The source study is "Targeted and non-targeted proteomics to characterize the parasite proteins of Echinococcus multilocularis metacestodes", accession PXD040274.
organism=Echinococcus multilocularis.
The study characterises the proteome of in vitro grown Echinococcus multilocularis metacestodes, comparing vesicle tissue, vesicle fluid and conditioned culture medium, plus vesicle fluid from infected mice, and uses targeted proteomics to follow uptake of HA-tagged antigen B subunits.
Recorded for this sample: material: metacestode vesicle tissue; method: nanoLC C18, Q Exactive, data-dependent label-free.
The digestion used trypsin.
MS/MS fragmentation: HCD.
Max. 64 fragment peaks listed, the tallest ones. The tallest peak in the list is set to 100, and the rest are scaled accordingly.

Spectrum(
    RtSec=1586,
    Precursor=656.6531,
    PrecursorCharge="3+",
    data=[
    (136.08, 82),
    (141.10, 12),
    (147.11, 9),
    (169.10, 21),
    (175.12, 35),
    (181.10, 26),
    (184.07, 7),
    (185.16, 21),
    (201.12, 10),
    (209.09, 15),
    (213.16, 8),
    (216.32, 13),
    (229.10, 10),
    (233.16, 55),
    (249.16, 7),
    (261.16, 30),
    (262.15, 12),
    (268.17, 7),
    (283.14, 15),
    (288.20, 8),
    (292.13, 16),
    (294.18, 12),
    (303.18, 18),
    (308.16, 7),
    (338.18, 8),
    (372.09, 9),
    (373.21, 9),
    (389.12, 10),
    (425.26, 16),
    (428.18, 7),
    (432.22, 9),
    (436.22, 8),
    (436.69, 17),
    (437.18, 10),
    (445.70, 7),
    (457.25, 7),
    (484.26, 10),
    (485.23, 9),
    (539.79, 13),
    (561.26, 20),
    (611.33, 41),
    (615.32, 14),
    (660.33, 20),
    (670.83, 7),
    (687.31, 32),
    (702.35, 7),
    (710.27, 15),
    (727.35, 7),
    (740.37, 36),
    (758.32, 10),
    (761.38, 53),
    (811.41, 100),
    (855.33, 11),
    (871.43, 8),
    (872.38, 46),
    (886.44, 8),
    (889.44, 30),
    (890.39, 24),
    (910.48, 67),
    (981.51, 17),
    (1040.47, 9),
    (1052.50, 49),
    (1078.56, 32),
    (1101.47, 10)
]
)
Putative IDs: {"QPIYC[+57.0215]NNPAVAEGEHLR": 0.99}
Elemental formula: C84H130N26O27S
Monoisotopic mass: 1966.9319 Da
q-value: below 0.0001
From protein: Titin (EmuJ_000226000, A0A087W1R5)
Position in protein: 158-174
Protein's organism: Echinococcus multilocularis
Order taken from the database: Q1-N7, G13-E14
Fragment assignments:
Imm-Y	136.08
internal-PA-CO	141.10
internal-PA	169.10
y1	175.12
b2-NH3	209.09
internal-NN	229.10
internal-PAV	268.17
y2	288.20
internal-C[+57.0215]NN	389.12
y3	425.26
internal-IYC[+57.0215]	437.18
b4-H2O	484.26
b4-NH3	485.23
y10 2+	539.79
y5	611.33
y6	740.37
b6-H2O	758.32
y7	811.41
b7-H2O	872.38
b7	890.39
y8	910.48
y9	981.51
b9-H2O	1040.47
y10	1078.56